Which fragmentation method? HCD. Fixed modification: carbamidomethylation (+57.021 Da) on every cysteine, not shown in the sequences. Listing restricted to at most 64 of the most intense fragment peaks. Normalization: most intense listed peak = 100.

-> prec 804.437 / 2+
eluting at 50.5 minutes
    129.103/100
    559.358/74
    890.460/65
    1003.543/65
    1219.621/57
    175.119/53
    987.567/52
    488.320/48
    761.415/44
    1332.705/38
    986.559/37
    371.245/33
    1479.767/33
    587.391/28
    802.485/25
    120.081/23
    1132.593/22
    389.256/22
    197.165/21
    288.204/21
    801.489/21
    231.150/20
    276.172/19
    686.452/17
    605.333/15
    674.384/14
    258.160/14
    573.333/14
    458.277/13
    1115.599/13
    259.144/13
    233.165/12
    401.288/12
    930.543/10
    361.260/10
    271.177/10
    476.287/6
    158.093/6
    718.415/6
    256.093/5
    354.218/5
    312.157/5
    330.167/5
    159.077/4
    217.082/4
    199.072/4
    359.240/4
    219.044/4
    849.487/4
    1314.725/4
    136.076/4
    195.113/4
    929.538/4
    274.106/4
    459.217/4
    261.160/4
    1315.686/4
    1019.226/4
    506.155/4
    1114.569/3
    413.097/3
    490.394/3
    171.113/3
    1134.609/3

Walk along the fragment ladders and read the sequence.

The precursor has m/z 804.437 and charge 2+, which gives a neutral mass of 1606.859 Da.

y ions in order from the C-terminus, measured from water plus a proton (19.018):
y1 175.119: +156.101 = R
y2 288.204: +113.085 = L/I
y3 359.240: +71.036 = A
y5 559.358: +200.118 = perhaps L/I + S, or T + V (order unknown)
y6 674.384: +115.026 = D
y7 761.415: +87.031 = S
y8 890.460: +129.045 = E
y9 1003.543: +113.083 = L/I
y10 1132.593: +129.050 = E
y11 1219.621: +87.028 = S
y12 1332.705: +113.084 = L/I
y13 1479.767: +147.062 = F
From the final y ion to the full peptide (MH+): 128.10 = K

We read the b series from the N-terminus, starting from a proton (1.007):
b2 276.172: +275.165 = perhaps F + K (order unknown)
b3 389.256: +113.084 = L/I
b4 476.287: +87.031 = S
b5 605.333: +129.046 = E
b6 718.415: +113.082 = L/I

So far the sequence reads KFLSELESD[200.118 Da]ALR, with masses in place of the unread parts. Leu and Ile weigh the same, so both are written L.

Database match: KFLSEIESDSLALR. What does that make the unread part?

- SL: calculated 200.116, observed 200.118
The whole peptide comes to 1606.857 Da, against 1606.859 measured.

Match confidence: 99%
Assigned peaks: 175.119 = y1, 288.204 = y2, 359.240 = y3, 559.358 = y5, 674.384 = y6, 761.415 = y7, 890.460 = y8, 1003.543 = y9, 1132.593 = y10, 1219.621 = y11, 1332.705 = y12, 1479.767 = y13, 276.172 = b2, 389.256 = b3, 476.287 = b4, 605.333 = b5, 718.415 = b6, 158.093 = y1-NH3, 271.177 = y2-NH3, 1114.569 = y10-H2O, 1315.686 = y12-NH3, 258.160 = b2-H2O, 259.144 = b2-NH3, 371.245 = b3-H2O, 458.277 = b4-H2O, 361.260 = a3, 199.072 = SE-H2O internal, 217.082 = SE internal, 233.165 = FL-CO internal, 261.160 = FL internal, 312.157 = LSE-H2O internal, 330.167 = LSE internal, 120.081 = Imm-F